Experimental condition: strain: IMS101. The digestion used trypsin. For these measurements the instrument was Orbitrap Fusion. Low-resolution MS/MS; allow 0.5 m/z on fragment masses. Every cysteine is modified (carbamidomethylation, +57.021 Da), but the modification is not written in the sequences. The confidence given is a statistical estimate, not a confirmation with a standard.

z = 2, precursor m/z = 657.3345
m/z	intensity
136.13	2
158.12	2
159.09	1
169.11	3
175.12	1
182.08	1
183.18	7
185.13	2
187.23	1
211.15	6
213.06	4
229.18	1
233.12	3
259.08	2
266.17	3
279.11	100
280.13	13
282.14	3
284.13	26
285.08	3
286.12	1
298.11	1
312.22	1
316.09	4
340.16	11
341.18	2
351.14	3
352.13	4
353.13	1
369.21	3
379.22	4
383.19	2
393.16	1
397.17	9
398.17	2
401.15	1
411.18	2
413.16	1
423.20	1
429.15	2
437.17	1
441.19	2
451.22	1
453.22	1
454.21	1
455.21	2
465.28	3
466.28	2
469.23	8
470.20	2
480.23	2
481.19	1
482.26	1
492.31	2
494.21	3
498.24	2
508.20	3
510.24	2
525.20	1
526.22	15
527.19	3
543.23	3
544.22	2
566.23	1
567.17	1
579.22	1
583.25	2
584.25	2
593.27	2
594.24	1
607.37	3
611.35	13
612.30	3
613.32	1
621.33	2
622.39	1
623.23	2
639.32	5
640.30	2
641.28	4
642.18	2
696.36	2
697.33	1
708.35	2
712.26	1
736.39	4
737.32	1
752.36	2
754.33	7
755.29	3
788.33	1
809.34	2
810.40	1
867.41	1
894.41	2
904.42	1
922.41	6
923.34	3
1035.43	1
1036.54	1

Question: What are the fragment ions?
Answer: y2 +PY 279.11, b2 +DP 213.06, b3 +A 284.13, b4 +L 397.17, b5 +P 494.21, b6 +I 607.37, b7 +E 736.39, b9 +EG 922.41, b3-H2O 266.17, b4-H2O 379.22, a4 369.21, a9 894.41, b4 13C 398.17, b7 13C 737.32, b9 13C 923.34

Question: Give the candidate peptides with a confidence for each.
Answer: DPALPIEEGLPY
Chance of being right: 99%
Alternative assignments: -

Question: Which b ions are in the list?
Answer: b2, b3, b4, b5, b6, b7 and b9.

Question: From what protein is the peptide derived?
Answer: thiosulfate sulfurtransferase (Tery_4532, Q10W62), residues 287 to 298.

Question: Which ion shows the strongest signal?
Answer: The annotation at m/z 279.11 is y2, which stands for the last 2 residues (PY), charge 1+.

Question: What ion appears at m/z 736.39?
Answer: m/z 736.39: b7, the first 7 residues (DPALPIE), charge 1+.